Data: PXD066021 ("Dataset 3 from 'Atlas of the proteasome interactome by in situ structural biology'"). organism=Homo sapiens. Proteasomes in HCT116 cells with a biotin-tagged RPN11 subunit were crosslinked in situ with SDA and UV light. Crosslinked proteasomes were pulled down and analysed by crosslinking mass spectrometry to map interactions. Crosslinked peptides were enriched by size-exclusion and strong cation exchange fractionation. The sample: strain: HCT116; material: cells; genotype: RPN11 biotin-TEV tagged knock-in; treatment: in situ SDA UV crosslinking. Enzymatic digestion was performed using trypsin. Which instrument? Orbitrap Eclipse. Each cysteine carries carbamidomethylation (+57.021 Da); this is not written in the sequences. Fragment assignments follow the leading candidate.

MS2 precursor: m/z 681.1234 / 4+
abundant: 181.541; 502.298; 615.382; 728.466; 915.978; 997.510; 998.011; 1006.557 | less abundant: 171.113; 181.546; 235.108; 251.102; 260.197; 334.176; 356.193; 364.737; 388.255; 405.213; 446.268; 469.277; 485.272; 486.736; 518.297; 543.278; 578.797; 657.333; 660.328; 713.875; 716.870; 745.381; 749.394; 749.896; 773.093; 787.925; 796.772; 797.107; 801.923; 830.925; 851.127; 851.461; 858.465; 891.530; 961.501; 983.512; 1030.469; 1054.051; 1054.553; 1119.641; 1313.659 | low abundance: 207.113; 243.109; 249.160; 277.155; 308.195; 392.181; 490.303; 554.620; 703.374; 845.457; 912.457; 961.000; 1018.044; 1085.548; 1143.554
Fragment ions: 260.197: y2+ +LK; 388.255: y3+ +Q; 502.298: y4+ +N; 615.382: y5+ +L; 308.195: y5++; 728.466: y6+ +L; 364.737: y6++; 891.530: y7+ +Y; 446.268: y7++; 1006.557: y8+ +D; 1119.641: y9+ +I; 961.000: y17++; 773.093: y21+++; 796.772: y22+++ +A; 851.127: y23+++ +Y; 171.113: b2+ +GL; 334.176: b3+ +Y; 405.213: b4+ +A; 518.297: b5+ +L; 745.381: b15++; 801.923: b16++ +I; 858.465: b17++ +I; 915.978: b18++ +D; 997.510: b19++ +Y; 1054.051: b20++ +L; 485.272: y4-NH3+; 490.303: a5+; 207.113: int YA-CO; 235.108: int YA; 243.109: int NQ; 249.160: int LY-CO; 277.155: int LY; 356.193: int LNQ; 392.181: int IDY; 469.277: int LLNQ; 797.107: y22+++ 13C; 851.461: y23+++ 13C; 961.501: y17++ 13C; 998.011: b19++ 13C; 1054.553: b20++ 13C
Rank 1: GLYALGLIHANHGGDIIDYLLNQLK 99%
Calculated monoisotopic mass: 2720.4650 Da
Mass error: -0.2 ppm
Explained intensity: 77%
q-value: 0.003
Source protein: 26S proteasome non-ATPase regulatory subunit 1 (PSMD1, Q99460)
Location: 442-466
Species: Homo sapiens
Neutral mass: 2720.464 Da
Specificity: one end was not made by the enzyme